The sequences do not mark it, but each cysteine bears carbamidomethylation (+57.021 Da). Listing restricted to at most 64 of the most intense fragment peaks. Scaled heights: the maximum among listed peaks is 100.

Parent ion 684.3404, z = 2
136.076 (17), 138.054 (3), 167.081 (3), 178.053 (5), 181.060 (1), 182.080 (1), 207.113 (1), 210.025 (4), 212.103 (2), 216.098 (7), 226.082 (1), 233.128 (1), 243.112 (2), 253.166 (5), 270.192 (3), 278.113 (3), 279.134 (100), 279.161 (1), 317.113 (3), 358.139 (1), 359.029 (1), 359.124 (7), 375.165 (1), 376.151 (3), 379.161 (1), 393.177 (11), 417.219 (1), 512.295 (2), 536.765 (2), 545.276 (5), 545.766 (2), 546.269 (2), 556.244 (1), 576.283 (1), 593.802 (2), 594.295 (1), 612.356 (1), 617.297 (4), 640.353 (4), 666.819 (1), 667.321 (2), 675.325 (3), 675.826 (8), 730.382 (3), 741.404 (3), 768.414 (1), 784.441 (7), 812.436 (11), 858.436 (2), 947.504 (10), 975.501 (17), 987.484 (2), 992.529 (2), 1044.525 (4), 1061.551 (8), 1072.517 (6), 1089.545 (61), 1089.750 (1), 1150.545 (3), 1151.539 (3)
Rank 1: IRQNQTAYNPY
Certainty: firm
Lower-ranked matches: none close
Modifications: none; Monoisotopic mass: 1366.6630 Da; Mass error: +2.4 ppm; Explained intensity: 78%; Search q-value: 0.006; Source protein: Nuclear pore complex protein DDB_G0274915 (DDB_G0274915, Q555D2); Residues: 5-15; Measured neutral mass: 1366.666 Da; Specificity: one end was not made by the enzyme; Stretches of unproven order: I1-R2, Q3-N4
Matched peaks: {"imm Y": 136.076, "y1": 182.080, "NP internal": 212.103, "b2-NH3": 253.166, "b2": 270.192, "YN internal": 278.113, "y2": 279.134, "y3-H2O": 375.165, "y3-NH3": 376.151, "y3": 393.177, "b4": 512.295, "b9-NH3(2+)": 536.765, "b9(2+)": 545.276, "y4": 556.244, "b10(2+)": 593.802, "a5": 612.356, "b5": 640.353, "precursor-NH3(2+)": 675.826, "b6": 741.404, "a7": 784.441, "b7": 812.436, "a8": 947.504, "b8": 975.501, "a9": 1061.551, "b9-NH3": 1072.517, "b9": 1089.545}

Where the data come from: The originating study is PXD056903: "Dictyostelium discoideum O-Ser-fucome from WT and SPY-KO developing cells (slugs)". Sample: Dictyostelium discoideum. O-fucosylated proteins of Dictyostelium discoideum slugs were captured by immunoprecipitation with anti-O-Ser-fucose antibodies. Wild-type AX3 was compared with a spy knockout lacking the O-fucosyltransferase, using three biological replicates with three technical replicates each. Sample conditions: strain: AX3; genotype: wild type; treatment: immunoprecipitation with anti-O-Ser-fucose antibody; extract: anti-FOS immunoprecipitate. Protein cleavage by trypsin. Instrument: Q Exactive Plus, HCD.